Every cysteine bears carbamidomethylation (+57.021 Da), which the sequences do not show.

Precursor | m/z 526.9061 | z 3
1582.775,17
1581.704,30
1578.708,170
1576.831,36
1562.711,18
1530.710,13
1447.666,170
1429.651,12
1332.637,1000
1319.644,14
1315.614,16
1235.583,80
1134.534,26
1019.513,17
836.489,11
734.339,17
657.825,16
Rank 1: MDPTDAK(+86.04)YHMQR - fairly high, 90%
Modified residues: hydroxyisobutyrylation on K7; Formula: C66H103N19O22S2; Intensity explained: 91%; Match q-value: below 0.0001; Protein's organism: Mus musculus
Interpreted peaks: 734.339 y5; 1019.513 y7 +AK(+86.04); 1134.534 y8 +D; 1235.583 y9 +T; 1332.637 y10 +P; 1447.666 y11 +D; 1315.614 y10-NH3; 1429.651 y11-H2O; 1578.708 precursor

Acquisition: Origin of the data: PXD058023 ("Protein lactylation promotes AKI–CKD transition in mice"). Sample species: Mus musculus. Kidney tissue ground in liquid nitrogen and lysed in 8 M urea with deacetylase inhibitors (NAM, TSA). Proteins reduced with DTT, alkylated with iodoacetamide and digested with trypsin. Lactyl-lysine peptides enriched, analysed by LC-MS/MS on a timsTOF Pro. Digestion of the proteins employed trypsin. What were the spectra measured on? timsTOF Pro. Charge deconvolution was applied to those fragments whose charge was readable.